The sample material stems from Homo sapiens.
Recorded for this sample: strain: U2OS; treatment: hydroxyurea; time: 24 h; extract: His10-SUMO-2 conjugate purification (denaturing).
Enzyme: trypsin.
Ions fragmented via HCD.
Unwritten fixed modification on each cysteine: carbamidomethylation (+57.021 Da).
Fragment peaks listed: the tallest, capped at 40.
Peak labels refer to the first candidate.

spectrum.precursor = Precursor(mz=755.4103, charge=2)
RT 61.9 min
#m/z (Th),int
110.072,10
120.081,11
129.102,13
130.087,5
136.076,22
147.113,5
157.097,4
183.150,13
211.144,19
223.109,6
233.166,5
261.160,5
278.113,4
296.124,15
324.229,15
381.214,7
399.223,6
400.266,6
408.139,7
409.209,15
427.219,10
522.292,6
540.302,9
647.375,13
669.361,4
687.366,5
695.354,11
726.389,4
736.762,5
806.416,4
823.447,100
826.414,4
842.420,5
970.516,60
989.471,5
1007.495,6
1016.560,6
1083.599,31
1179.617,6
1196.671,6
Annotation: 823.447 is y6, 970.516 is y7, 1083.599 is y8, 136.076 is Imm-Y, 211.144 is internal PL, 324.229 is internal PLL, 409.209 is b4-H2O, 296.124 is b3-H2O, 129.102 is y1-H2O, 647.375 is y10(2+), 183.150 is internal PL-CO, 120.081 is Imm-F, 427.219 is b4, 540.302 is b5, 399.223 is a4, 522.292 is b5-H2O, 400.266 is y3, 687.366 is b6, 233.166 is internal LF-CO, 261.160 is internal LF, 147.113 is y1, 130.087 is y1-NH3, 726.389 is y5, 669.361 is b6-H2O, 806.416 is y6-NH3
Putative peptide: ESPLLFPYYPRK 0.99
Modifications: none | Monoisotopic mass: 1508.8028 Da | Error: +2.2 ppm | Matched intensity: 81% | Source protein: Anaphase-promoting complex subunit 4 (ANAPC4, Q9UJX5) | Protein positions: 509-520 | Protein's organism: Homo sapiens | Neutral mass: 1508.806 Da | Order taken from the database: E1-S2, P3-L4, P10-R11